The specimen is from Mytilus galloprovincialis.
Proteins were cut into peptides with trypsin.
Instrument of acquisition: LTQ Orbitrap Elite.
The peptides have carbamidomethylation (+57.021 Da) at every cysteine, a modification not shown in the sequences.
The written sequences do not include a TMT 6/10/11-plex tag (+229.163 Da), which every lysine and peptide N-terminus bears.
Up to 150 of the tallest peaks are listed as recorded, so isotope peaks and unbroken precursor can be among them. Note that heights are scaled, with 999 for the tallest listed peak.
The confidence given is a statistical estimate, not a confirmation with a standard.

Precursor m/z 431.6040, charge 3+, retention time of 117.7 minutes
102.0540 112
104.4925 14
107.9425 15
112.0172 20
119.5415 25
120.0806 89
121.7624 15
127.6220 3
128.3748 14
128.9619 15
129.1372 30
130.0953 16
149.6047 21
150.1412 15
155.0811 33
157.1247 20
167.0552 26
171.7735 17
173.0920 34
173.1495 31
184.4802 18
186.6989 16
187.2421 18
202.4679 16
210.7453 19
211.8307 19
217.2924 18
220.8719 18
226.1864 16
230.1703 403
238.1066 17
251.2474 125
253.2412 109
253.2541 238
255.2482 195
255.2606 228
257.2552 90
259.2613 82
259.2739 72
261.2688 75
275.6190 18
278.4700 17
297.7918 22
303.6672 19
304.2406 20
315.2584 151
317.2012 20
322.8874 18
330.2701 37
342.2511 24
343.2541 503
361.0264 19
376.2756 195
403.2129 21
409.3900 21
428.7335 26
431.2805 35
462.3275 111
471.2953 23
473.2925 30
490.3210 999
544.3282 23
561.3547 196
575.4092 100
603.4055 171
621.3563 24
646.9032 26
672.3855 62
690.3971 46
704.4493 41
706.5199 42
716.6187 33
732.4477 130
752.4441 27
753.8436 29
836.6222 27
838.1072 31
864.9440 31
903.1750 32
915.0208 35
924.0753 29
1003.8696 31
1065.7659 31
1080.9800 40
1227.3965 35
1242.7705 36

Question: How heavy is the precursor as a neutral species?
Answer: The neutral mass is 1291.790 Da, from (m/z − 1.00728) × 3.

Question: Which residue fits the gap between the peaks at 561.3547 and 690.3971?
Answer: The residue mass of glutamate (E) is 129.0426, which matches the gap of 129.0424.

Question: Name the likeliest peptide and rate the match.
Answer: LFIEANK
Probability: 0.90

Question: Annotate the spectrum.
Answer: Imm-E 102.0540, Imm-F 120.0806, reporter ion 129.1372, tag ion 230.1703, a1 315.2584, b1 343.2541, y1 376.2756, a2 462.3275, y2-NH3 473.2925, b2 490.3210, y3-NH3 544.3282, y3 561.3547, a3 575.4092, b3 603.4055, precursor++ 646.9032, y4-H2O 672.3855, y4 690.3971, a4 704.4493, b4 732.4477

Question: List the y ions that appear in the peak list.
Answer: y1, y3 and y4.

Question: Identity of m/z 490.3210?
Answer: m/z 490.3210 = b2; the first 2 residues (LF), charge 1+.

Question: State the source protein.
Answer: Uncharacterized protein (MGAL_10B013252, A0A8B6GPB5), residues 103 to 109.